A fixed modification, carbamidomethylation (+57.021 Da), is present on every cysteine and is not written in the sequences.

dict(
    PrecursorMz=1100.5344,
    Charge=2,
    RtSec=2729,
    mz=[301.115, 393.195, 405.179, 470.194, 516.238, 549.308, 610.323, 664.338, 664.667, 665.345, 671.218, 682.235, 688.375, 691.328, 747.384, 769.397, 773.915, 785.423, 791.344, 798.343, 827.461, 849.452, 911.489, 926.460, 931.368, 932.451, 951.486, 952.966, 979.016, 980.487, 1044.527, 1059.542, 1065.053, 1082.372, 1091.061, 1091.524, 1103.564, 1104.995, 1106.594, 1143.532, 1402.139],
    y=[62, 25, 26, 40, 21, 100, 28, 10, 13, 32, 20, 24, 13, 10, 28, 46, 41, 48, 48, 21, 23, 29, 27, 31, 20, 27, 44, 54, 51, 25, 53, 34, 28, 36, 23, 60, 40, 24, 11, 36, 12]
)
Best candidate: DGAGSDQGKDVLFFVDNIFR
How sure: 0.90
Alternative assignments: none found
Modified residues: none
Molecular formula: C98H146N26O32
Calculated mass: 2199.0596 Da
Mass error: -2.5 ppm
Share of listed intensity explained: 30%
Bond coverage: 7 of 19
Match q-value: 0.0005
Observed mass: 2199.054 Da
Residues whose order the peaks leave open: D1-G4, S5-D6, G8-D10, V11-L12, F13-V15, N17-R20
Peak annotations:
301.115,b4
549.308,y4
664.338,y5
671.218,b8-NH3
785.423,y13(2+)
798.343,b9-H2O
849.452,y14(2+)
931.368,b10
1091.524,prec-H2O(2+)
1143.532,b12

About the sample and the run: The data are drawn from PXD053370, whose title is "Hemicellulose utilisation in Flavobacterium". Source species: Flavobacterium sp. F52. Sample details: strain: DSM2064 (UW101); material: whole cells; medium: minimal A medium with xyloglucan. Digestion enzyme: trypsin. The mass spectrometer used for acquisition was Orbitrap Fusion.